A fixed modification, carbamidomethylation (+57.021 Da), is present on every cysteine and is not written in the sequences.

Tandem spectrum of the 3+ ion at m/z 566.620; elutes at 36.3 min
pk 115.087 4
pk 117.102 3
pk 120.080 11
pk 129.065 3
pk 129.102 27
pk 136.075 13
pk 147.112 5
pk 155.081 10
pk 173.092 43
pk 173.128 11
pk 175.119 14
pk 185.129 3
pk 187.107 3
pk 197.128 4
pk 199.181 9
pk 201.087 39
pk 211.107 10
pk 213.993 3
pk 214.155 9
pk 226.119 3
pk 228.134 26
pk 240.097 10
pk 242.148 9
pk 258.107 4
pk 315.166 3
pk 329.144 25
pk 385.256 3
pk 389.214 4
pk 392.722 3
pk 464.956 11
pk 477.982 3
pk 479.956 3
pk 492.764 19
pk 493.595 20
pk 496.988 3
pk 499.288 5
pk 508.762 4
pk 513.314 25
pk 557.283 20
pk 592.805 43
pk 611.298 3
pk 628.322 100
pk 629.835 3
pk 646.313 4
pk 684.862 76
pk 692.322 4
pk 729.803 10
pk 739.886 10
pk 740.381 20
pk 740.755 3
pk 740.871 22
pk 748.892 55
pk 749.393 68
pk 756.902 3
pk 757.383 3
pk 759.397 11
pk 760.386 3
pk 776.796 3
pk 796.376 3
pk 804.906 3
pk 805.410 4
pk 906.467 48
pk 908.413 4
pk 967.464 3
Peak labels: 175.119: y1 +R, 385.256: y3 +PL, 513.314: y4 +Q, 392.722: y6^2+ +RD, 492.764: y8^2+ +AE, 557.283: y9^2+ +E, 592.805: y10^2+ +A, 628.322: y11^2+ +A, 684.862: y12^2+ +L, 748.892: y13^2+ +Q, 201.087: b2 +AE, 329.144: b3 +Q, 739.886: y13-H2O^2+, 740.381: y13-NH3^2+, 804.906: y14-NH3^2+, 173.092: a2, 185.129: int LA, 214.155: int QL-CO, 226.119: int QP, 240.097: int EQ-H2O, 242.148: int QL, 258.107: int EQ, 749.393: y13^2+ isotope, 805.410: y14-NH3^2+ isotope
Possible identities:
* AEQLAAEAERDQPLR picked at isotope +1	0.90
Monoisotopic mass: 1695.8540 Da | Explained intensity: 65% | Bond coverage: 10 of 14 | Organism: Homo sapiens | Order not shown by the fragments: A1-E2, A8-E9, R10-D11, P13-L14

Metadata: This sample is of Homo sapiens origin. The protein sample was treated with trypsin for digestion. The spectra were recorded with HCD fragmentation.